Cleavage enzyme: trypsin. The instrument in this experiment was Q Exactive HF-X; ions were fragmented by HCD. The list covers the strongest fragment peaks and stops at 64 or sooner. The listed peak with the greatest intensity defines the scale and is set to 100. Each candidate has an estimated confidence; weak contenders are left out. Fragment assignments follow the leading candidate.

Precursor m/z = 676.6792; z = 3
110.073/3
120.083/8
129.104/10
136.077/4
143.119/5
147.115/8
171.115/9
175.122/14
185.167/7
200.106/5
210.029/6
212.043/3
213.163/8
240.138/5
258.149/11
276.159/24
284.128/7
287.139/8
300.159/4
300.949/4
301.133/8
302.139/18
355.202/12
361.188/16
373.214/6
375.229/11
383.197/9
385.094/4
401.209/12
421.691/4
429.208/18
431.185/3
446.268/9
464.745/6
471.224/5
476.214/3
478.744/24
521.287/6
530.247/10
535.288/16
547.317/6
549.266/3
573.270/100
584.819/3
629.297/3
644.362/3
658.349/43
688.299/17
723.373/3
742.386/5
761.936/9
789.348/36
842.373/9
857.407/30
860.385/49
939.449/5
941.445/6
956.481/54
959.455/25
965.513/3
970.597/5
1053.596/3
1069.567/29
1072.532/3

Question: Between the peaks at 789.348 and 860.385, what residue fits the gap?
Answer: The two peaks differ by 71.037; this matches alanine (A), residue mass 71.037.

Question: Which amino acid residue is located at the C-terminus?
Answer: Arginine [R].

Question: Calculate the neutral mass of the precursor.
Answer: The m/z less the proton mass (1.00728), all multiplied by 3, is 2027.016 Da.

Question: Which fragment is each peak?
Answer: y1 (175.122), y3 (361.188), y4 (476.214), y5 (573.270), y5++ (287.139), y6 (688.299), y7 (789.348), y8 (860.385), y9 (959.455), y10 (1072.532), b2 (171.115), b3 (300.159), b7 (742.386), b8 (857.407), b8++ (429.208), b9 (956.481), b9++ (478.744), b10 (1069.567), b10++ (535.288), b11++ (584.819), y8-H2O (842.373), y8-H2O++ (421.691), y9-H2O (941.445), y9-H2O++ (471.224), b9-NH3 (939.449), a2 (143.119), internal VL-CO (185.167), internal VL (213.163), internal EK-H2O (240.138), internal EK (258.149), internal PDA (284.128)

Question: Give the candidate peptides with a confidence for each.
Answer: LGEKENADVLVATDPDADR - 0.99

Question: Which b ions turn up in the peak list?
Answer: b2, b3, b7, b8, b9, b10 and b11.